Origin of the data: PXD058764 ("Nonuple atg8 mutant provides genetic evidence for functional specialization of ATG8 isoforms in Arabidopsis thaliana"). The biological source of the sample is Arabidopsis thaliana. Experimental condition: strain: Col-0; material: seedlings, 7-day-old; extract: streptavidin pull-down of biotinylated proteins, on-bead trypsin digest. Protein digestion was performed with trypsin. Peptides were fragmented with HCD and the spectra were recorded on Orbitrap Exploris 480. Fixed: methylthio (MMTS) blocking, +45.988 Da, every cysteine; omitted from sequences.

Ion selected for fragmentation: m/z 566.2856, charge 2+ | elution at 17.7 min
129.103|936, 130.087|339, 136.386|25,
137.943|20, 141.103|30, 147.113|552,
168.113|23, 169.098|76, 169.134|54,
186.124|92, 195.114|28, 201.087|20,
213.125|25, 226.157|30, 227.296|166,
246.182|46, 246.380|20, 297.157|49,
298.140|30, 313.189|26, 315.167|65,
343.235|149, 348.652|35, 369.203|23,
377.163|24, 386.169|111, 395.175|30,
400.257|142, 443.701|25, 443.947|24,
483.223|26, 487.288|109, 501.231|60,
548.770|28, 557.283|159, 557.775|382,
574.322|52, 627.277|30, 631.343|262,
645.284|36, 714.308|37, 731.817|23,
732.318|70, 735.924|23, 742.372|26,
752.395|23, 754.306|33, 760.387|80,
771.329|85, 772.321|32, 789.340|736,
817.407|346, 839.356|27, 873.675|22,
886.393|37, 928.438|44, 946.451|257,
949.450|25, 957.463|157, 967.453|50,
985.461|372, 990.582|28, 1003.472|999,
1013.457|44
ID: KGEGEGSSGPVK
Reliability: very strong, 99%
Competing matches: none
Modifications: none
Elemental formula: C46H78N14O19
Monoisotopic mass: 1130.5568 Da
Mass error: -0.1 ppm
Matched intensity: 90%
Bonds covered: 11 of 11
Observed mass: 1130.557 Da
Identified fragments: y11+ (1003.472) | y1-H2O+ (129.103) | b9+ (789.340) | y1+ (147.113) | precursor-NH3++ (557.775) | b11+ (985.461) | y9+ (817.407) | y1-NH3+ (130.087) | y7+ (631.343) | y10+ (946.451) | precursor-H2O++ (557.283) | a11+ (957.463) | y3+ (343.235) | y4+ (400.257) | b9-H2O++ (386.169) | y5+ (487.288) | b2+ (186.124) | b9-H2O+ (771.329) | y8+ (760.387) | b2-NH3+ (169.098) | b8+ (732.318) | b3+ (315.167) | b5+ (501.231) | y6+ (574.322) | b11-H2O+ (967.453) | b3-H2O+ (297.157) | y2+ (246.182) | y10-H2O+ (928.438) | b10+ (886.393) | b8-H2O+ (714.308) | b7+ (645.284) | b9-NH3+ (772.321) | b7-H2O+ (627.277) | b9++ (395.175) | b3-NH3+ (298.140) | y8-H2O+ (742.372) | b5-H2O+ (483.223) | b10++ (443.701) | b2-H2O+ (168.113)